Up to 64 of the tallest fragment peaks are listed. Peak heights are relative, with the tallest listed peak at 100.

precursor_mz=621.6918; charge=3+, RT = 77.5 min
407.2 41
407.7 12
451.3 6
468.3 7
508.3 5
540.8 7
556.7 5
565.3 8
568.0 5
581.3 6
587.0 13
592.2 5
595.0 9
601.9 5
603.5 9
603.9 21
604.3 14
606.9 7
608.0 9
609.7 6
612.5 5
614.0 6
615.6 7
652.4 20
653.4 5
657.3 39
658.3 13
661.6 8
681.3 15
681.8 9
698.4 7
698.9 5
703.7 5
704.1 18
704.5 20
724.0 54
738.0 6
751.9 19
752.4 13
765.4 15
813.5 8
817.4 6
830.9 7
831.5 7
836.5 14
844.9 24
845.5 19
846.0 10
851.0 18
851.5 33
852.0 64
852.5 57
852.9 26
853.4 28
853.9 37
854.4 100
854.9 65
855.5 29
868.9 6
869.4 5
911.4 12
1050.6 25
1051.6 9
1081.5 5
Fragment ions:
657.3 → y6
813.5 → y7 +R
407.2 → y7²⁺
698.4 → y13²⁺
468.3 → b1 +(tmtpro)-Y
581.3 → b2 +L
765.4 → b4 +AL
836.5 → b5 +A
1050.6 → b7 +VD
603.9 → b8²⁺ +R
751.9 → b12²⁺
844.9 → b13²⁺ +W
911.4 → y8-NH3
1081.5 → y10-NH3
540.8 → y10-H2O²⁺
595.0 → b8-H2O²⁺
652.4 → b3 or b9²⁺
658.3 → y6 isotope
1051.6 → b7 isotope
Plausible peptides:
  (tmtpro)-YLALAVDRPAGAWR (very high, 99%)
Mods: a TMTpro tag on the N-terminus
Monoisotopic mass: 1862.0487 Da
Intensity explained: 27%
Bonds covered: 8 of 13
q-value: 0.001
Species: Macaca mulatta
Precursor neutral mass: 1862.054 Da

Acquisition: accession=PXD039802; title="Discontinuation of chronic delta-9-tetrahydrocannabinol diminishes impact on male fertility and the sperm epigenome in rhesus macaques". Taxonomy: Macaca mulatta. Sample details: run type: fraction series; material: seminal fluid; mixed conditions: pre-THC, moderate THC, heavy THC and post-discontinuation samples plus pooled reference. The digestion used trypsin. Instrument for these spectra: Orbitrap Fusion. MS2 resolution: low (0.5 m/z tolerance).